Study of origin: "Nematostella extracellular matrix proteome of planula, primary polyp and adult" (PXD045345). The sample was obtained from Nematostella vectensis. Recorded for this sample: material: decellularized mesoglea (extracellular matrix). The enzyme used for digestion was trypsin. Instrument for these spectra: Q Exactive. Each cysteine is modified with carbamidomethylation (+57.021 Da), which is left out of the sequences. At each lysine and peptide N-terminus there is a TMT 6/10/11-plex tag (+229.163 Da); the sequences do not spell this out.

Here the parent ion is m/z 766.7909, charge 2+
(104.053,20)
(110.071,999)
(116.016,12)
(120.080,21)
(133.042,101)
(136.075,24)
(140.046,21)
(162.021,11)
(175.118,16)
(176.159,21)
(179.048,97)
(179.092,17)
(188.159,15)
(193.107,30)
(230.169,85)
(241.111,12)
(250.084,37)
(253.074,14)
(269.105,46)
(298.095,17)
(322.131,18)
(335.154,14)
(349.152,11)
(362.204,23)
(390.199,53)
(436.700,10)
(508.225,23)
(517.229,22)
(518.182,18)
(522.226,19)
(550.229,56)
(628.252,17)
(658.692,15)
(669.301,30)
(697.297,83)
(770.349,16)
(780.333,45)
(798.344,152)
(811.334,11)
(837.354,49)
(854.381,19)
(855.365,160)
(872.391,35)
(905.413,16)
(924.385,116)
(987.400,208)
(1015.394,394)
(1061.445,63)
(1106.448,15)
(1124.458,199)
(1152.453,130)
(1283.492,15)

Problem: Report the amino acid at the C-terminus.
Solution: Cysteine [C].

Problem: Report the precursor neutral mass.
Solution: A neutral mass of 1531.567 Da follows from (m/z − 1.00728) × 2.

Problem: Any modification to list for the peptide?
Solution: Nope.

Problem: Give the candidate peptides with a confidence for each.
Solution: CCFTGCHMAC
Confidence in the match: 99%

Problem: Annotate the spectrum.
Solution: 179.048: y_1 +C | 250.084: y_2 +A | 518.182: y_4 +HM | 390.199: b_1 +C | 550.229: b_2 +C | 697.297: b_3 +F | 798.344: b_4 +T | 855.365: b_5 +G | 1015.394: b_6 +C | 1152.453: b_7 +H | 1283.492: b_8 +M | 780.333: b_4-18 | 837.354: b_5-18 | 362.204: a_1 | 669.301: a_3 | 770.349: a_4 | 987.400: a_6 | 1124.458: a_7 | 241.111: int HM-28 | 269.105: int HM | 298.095: int CH | 104.053: imm M | 110.071: imm H | 120.080: imm F | 133.042: imm C(cam) | 230.169: tag ion